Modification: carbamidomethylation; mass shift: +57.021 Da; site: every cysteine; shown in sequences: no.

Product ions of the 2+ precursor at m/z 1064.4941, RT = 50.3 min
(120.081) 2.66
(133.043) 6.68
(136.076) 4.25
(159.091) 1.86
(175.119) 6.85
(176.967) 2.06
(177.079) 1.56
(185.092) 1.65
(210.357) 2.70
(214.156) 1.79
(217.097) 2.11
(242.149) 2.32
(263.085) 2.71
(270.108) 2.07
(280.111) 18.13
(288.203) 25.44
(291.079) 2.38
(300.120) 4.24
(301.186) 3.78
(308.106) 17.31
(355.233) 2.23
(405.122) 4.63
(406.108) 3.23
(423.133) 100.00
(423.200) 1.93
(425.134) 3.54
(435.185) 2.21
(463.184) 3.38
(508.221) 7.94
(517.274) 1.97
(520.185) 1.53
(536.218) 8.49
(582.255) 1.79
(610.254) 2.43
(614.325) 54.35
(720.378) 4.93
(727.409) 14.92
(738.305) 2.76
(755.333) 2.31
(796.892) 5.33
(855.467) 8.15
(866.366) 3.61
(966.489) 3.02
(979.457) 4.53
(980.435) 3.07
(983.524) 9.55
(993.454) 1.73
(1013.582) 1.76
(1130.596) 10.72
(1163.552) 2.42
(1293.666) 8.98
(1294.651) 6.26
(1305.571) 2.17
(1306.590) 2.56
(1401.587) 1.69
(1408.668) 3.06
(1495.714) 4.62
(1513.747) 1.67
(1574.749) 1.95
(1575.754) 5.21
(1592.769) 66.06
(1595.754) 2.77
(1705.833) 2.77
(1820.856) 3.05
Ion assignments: 175.119 [y1], 288.203 [y2], 517.274 [y4], 614.325 [y5], 727.409 [y6], 855.467 [y7], 983.524 [y8], 1130.596 [y9], 1293.666 [y10], 1408.668 [y11], 1495.714 [y12], 1592.769 [y13], 796.892 [y13(2+)], 1705.833 [y14], 308.106 [b2], 423.133 [b3], 536.218 [b4], 1401.587 [b11], 966.489 [y8-17], 1574.749 [y13-18], 1575.754 [y13-17], 405.122 [b3-18], 133.043 [a1], 280.111 [a2], 508.221 [a4], 185.092 [int. PS], 214.156 [int. QL-28], 242.149 [int. QL], 300.120 [int. PSD], 463.184 [int. PSDY], 610.254 [int. PSDYF], 738.305 [int. PSDYFQ], 120.081 [Imm-F], 136.076 [Imm-Y]
Candidate sequences:
1. CFDLPSDYFQQLPNDLR (99%)
Mods: only the fixed ones; Chemical formula: C95H138N24O30S; Mass error: +0.2 ppm; Intensity explained: 84%; Bond coverage: 14 of 16; Measured neutral mass: 2126.974 Da; Order not fixed by the main ion series: C1-F2, N14-D15

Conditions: In terms of species, the sample is from Arabidopsis thaliana. Sample conditions: strain: Col-0; genotype: wild type; material: thylakoid stroma lamellae fraction. Peptides were generated by digestion with trypsin. Acquisition: HCD on Q Exactive.